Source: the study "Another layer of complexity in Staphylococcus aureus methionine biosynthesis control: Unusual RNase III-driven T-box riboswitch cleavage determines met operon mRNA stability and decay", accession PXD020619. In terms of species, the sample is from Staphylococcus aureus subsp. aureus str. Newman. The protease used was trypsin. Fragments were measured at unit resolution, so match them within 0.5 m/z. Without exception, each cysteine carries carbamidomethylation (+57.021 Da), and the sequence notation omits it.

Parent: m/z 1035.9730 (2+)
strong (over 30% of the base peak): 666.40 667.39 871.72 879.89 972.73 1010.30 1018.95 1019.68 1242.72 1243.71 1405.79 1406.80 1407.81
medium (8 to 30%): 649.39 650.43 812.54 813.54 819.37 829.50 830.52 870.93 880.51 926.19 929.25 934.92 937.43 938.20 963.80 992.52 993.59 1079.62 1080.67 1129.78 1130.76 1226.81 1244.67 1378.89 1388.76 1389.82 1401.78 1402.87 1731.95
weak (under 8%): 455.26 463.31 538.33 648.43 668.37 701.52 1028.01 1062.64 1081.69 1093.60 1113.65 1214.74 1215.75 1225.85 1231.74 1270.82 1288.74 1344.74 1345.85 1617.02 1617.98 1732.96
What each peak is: 455.26: y4; 648.43: y6-H2O; 649.39: y6-NH3; 650.43: y6-NH3 M+1; 666.40: y6; 701.52: y13^2; 812.54: y7-NH3; 813.54: y7-NH3 M+1; 829.50: y7; 992.52: y8; 993.59: y8 M+1; 1062.64: b11-NH3; 1079.62: b11; 1129.78: y9; 1214.74: a12; 1242.72: b12; 1344.74: y12; 1388.76: b13-NH3; 1389.82: b13-NH3 M+1; 1401.78: y13; 1405.79: b13
Ranked matches:
1. VVDNNQGGGTHYYPNNHGK, high, 90%
Formula: C88H127N29O30
Mass error: +0.5 ppm
Share of listed intensity explained: 27%
Bond coverage: 7 of 18
Observed mass: 2069.931 Da